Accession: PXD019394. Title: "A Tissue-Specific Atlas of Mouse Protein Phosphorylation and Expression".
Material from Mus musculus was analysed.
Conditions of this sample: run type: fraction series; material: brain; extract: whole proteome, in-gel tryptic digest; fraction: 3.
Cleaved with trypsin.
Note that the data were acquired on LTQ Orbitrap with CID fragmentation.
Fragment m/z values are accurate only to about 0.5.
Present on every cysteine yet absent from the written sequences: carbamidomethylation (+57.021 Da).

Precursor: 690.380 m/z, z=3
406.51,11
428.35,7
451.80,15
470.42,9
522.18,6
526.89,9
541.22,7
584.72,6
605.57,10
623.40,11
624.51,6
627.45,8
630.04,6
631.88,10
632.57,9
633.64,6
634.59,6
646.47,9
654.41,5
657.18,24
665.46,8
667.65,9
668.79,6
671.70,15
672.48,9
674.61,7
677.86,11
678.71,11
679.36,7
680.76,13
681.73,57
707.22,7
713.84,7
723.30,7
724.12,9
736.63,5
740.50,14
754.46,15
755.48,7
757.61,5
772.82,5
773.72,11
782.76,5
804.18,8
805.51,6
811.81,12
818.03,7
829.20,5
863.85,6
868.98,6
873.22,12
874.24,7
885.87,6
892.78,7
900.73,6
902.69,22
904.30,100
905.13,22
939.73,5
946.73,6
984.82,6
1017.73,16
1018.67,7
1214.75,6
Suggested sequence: EQQQLLAQLDPSLVAFLR [probable, 90%]
Elemental formula: C93H153N25O28
Monoisotopic mass: 2068.1317 Da
Share of listed intensity explained: 22%
From protein: RNA polymerase II-associated protein 1 (Rpap1, Q80TE0)
Residues: 246-263
Observed mass: 2068.118 Da
Residues whose order the peaks leave open: E1-L5, P11-L13, V14-A15, F16-R18
Matched peaks: 406.51 -> b7++; 470.42 -> b8++; 526.89 -> b9++; 605.57 -> y5; 627.45 -> b5; 630.04 -> y11++; 665.46 -> y12++; 667.65 -> b12-H2O++; 724.12 -> b13-H2O++; 740.50 -> b6; 773.72 -> b14-H2O++; 818.03 -> b15++; 902.69 -> y8; 1017.73 -> y9; 1018.67 -> y9 13C